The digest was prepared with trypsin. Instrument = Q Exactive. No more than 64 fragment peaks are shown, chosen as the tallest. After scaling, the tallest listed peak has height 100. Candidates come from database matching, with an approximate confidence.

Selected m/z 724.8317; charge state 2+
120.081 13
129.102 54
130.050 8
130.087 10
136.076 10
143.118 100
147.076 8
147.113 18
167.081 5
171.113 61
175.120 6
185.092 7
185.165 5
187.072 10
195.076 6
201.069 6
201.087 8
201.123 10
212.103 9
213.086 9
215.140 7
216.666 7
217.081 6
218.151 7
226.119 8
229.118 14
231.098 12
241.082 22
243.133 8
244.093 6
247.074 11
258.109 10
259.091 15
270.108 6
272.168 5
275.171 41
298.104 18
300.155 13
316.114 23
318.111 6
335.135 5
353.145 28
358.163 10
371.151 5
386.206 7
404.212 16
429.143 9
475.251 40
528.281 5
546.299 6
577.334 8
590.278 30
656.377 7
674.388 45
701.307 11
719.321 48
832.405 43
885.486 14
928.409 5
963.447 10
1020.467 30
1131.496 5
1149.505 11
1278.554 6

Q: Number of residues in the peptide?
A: Residue count: 14.

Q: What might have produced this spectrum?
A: AVEEGMIEDAEGAK (confidence 99%)

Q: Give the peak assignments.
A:
  129.10 y(1)-H2O
  130.09 y(1)-NH3
  143.12 a(2)
  147.11 y(1)
  171.11 b(2)
  187.07 int(EG)
  201.09 int(AE)
  201.12 y(2)-NH3
  215.14 int(IE-CO)
  218.15 y(2)
  229.12 int(VE)
  231.10 int(EE-CO)
  241.08 int(EE-H2O)
  243.13 int(IE)
  258.11 int(AEG)
  259.09 int(EE)
  275.17 y(3)
  298.10 int(EEG-H2O)
  300.16 b(3)
  316.11 int(EEG)
  318.11 int(EGM)
  358.16 int(VEE)
  386.21 y(4)-H2O
  404.21 y(4)
  475.25 y(5)
  590.28 y(6)
  701.31 y(7)-H2O
  719.32 y(7)
  832.41 y(8)
  963.45 y(9)
  1020.47 y(10)
  1131.50 y(11)-H2O
  1149.51 y(11)
  1278.55 y(12)